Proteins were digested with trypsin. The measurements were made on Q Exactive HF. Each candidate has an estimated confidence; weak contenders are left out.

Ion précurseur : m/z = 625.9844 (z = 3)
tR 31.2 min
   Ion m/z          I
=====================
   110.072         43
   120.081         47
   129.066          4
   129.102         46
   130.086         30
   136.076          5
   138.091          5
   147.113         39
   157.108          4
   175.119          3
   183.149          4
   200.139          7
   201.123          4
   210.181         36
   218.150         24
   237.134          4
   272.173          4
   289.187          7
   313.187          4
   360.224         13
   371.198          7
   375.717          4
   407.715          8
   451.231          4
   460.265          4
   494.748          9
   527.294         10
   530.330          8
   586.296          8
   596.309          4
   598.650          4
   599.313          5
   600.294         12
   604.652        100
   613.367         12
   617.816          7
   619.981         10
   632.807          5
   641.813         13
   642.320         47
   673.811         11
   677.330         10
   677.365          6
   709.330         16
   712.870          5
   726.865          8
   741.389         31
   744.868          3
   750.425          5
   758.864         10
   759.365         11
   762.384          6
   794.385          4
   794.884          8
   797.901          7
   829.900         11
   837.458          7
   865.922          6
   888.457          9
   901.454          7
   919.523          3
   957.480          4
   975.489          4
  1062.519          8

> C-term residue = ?
Lysine, K.

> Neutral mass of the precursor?
1874.931 Da, the result of (m/z minus 1.00728) times 3.

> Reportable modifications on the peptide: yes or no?
Yes. Present: oxidation on M12.

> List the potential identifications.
{"RIAADDVFSSHM(+15.99)AVAAAK": "99%"}

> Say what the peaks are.
110.072: H immonium, 120.081: F immonium, 129.102: y1-H2O, 130.086: y1-NH3, 147.113: y1, 200.139: y2-H2O, 201.123: y2-NH3, 218.150: y2, 289.187: y3, 313.187: internal AVAA, 360.224: y4, 371.198: b7^2, 375.717: y8-CH4SO^2, 407.715: y8^2, 451.231: y9^2, 494.748: y10^2, 527.294: b5, 530.330: y6, 600.294: b11^2, 604.652: parent-CH4SO^3, 613.367: y7-CH4SO, 617.816: y12^2, 619.981: parent-H2O^3, 642.320: b6, 673.811: b12^2, 677.365: y7, 709.330: b13^2, 741.389: b7, 750.425: y8-CH4SO, 758.864: b14^2, 759.365: b14^2 M+1, 794.385: b15^2, 829.900: b16^2, 837.458: y9-CH4SO, 888.457: b8, 901.454: y9, 957.480: b9-H2O, 975.489: b9, 1062.519: b10

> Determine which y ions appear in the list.
y1, y2, y3, y4, y6, y7, y8, y9, y10 and y12.

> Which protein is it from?
Beta-ketoacyl-[acyl-carrier-protein] synthase III 1 (fabHA, O34746), residues 43 to 60.